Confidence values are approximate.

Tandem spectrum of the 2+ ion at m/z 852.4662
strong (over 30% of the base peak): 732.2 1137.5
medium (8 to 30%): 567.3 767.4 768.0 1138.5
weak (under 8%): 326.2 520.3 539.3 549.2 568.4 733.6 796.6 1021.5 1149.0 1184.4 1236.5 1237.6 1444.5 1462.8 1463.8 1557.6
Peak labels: 520.3 = y4; 1137.5 = y9; 1236.5 = y10 +V; 1462.8 = y12 +PE; 732.2 = y12^2; 767.4 = y13^2 +A; 567.3 = b6; 1021.5 = b10; 1184.4 = b11 +Y; 1557.6 = b14 +FLI; 549.2 = b6-H2O; 539.3 = a6; 568.4 = b6 isotope; 1138.5 = y9 isotope; 1463.8 = y12 isotope
What it could be: {"GLAPEVPEDLYFLIK": 0.99}
Mods: none | Theoretical neutral mass: 1702.9182 Da | Mass error: -0.2 ppm | Intensity explained: 92% | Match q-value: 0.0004 | Protein: 40S RIBOSOMAL PROTEIN S13 (Os07g0572900, Q0D597) | Location: 79-93 | Measured neutral mass: 1702.918 Da | Order not shown by the fragments: G1-L2, P4-E5, P7-L10, F12-I14

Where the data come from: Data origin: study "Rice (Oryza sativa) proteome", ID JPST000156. The sample material stems from Oryza sativa. Shotgun proteogenomics of undifferentiated cultured rice cells to build a proteome database that maps peptides to the rice genome and finds novel gene features. Tryptic digests were analysed unfractionated or after strong cation exchange or isoelectric focusing fractionation. Tryptic digests of cultured rice cell proteins, optionally fractionated by SCX or IEF; nanoLC-MS/MS on an LTQ Orbitrap hybrid ion trap-orbitrap. Experimental condition: material: undifferentiated cultured cells; extract: tryptic digest. Proteins were digested with trypsin. Note that the instrument was LTQ Orbitrap. The fragment scans are low resolution (about ±0.5 m/z).